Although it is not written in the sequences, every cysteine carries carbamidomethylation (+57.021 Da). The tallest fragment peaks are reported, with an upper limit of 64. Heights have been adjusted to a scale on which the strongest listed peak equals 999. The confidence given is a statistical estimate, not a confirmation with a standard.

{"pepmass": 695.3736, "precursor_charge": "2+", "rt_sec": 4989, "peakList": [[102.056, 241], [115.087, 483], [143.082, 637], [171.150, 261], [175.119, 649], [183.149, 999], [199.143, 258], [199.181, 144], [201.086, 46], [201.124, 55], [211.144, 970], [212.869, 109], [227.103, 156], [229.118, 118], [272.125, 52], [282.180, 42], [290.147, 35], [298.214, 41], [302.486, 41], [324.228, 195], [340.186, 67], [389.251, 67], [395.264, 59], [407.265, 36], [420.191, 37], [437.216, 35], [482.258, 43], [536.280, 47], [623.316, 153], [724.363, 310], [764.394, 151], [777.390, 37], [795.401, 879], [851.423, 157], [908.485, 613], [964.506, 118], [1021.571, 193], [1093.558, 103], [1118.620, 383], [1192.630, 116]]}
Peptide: AAEPLIATSVFDR (confidence 0.70); alternatively AAEPLLATSVFDR (confidence 0.25)
Observed mass: 1388.733 Da
Matched peaks for the leading candidate: [(102.06, "E immonium"), (115.09, "a2"), (143.08, "b2"), (175.12, "y1"), (183.15, "int(PL-CO)"), (201.09, "int(AE)"), (211.14, "int(PL)"), (227.10, "int(EP)"), (272.13, "b3"), (290.15, "y2"), (298.21, "int(LIA)"), (324.23, "int(PLI)"), (340.19, "int(EPL)"), (395.26, "int(PLIA)"), (420.19, "y3-NH3"), (437.22, "y3"), (482.26, "b5"), (536.28, "y4"), (623.32, "y5"), (724.36, "y6"), (777.39, "y7-H2O"), (795.40, "y7"), (908.49, "y8"), (1021.57, "y9"), (1118.62, "y10")]

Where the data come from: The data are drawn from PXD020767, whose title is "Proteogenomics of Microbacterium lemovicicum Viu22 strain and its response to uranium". The sample originates from Microbacterium sp. LEw-1055. Recorded for this sample: strain: Viu22. The proteins were cleaved with trypsin. Run on Q Exactive HF.